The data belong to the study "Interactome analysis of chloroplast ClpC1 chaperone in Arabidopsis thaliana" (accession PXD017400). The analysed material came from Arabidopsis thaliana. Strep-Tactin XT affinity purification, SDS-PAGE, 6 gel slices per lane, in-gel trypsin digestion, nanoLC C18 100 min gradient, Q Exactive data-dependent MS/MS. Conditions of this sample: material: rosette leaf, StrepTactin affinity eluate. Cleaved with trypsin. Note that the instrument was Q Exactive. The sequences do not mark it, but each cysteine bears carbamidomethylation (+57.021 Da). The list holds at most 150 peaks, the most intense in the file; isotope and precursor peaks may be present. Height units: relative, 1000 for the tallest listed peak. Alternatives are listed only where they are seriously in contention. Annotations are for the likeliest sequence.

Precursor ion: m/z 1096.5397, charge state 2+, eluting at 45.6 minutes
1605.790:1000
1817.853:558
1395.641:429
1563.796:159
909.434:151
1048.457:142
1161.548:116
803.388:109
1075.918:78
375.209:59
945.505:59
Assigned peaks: y9 at 1048.457; y10 at 1161.548; y12 at 1395.641; y14 at 1605.790; y14^2 at 803.388; y16^2 at 909.434; b3 at 375.209; b16 at 1817.853
Proposed peptide: FLNPDPISFLENDVSEAER 90%
Monoisotopic mass: 2191.0433 Da | Mass error: +9.8 ppm | Matched intensity: 90% | Bond coverage: 6 of 18 | Protein match: Acetyl-CoA carboxylase 2 (ACC2, F4I1L3) | Residues: 77-95 | Neutral mass: 2191.065 Da | Termini: one end was not made by the enzyme | Order not shown by the fragments: F1-N3, P4-D5, P6-I7, S8-F9, E11-E16, A17-R19